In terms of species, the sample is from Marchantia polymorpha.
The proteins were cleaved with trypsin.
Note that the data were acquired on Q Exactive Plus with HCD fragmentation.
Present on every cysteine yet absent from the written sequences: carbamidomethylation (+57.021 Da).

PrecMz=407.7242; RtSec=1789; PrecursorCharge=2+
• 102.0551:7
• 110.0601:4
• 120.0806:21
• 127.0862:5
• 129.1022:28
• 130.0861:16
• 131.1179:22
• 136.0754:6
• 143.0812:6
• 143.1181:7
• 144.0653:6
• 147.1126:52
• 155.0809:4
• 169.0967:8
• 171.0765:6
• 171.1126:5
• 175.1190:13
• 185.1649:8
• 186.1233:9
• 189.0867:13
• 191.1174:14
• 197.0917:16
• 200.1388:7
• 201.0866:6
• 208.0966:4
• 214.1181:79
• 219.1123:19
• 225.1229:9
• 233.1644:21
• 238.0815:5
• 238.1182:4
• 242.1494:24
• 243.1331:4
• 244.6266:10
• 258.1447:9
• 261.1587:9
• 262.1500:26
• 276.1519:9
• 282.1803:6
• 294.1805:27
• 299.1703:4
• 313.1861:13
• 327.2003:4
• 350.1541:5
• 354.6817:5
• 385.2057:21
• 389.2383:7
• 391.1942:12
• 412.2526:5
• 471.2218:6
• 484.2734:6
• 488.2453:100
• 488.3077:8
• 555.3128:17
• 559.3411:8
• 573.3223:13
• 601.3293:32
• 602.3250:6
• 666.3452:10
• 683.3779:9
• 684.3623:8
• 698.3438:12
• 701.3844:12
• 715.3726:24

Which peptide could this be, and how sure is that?
VNLPESR [confident]

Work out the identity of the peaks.
m/z 175.1190: y1
m/z 262.1500: y2
m/z 391.1942: y3
m/z 488.2453: y4
m/z 244.6266: y4 2+
m/z 601.3293: y5
m/z 715.3726: y6
m/z 214.1181: b2
m/z 327.2003: b3
m/z 471.2218: y4-NH3
m/z 698.3438: y6-NH3
m/z 197.0917: b2-NH3
m/z 186.1233: a2
m/z 102.0551: immonium E

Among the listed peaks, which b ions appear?
b2 and b3.

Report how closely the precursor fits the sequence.
Using the theoretical m/z of 407.7245, one obtains an error of -0.8 ppm.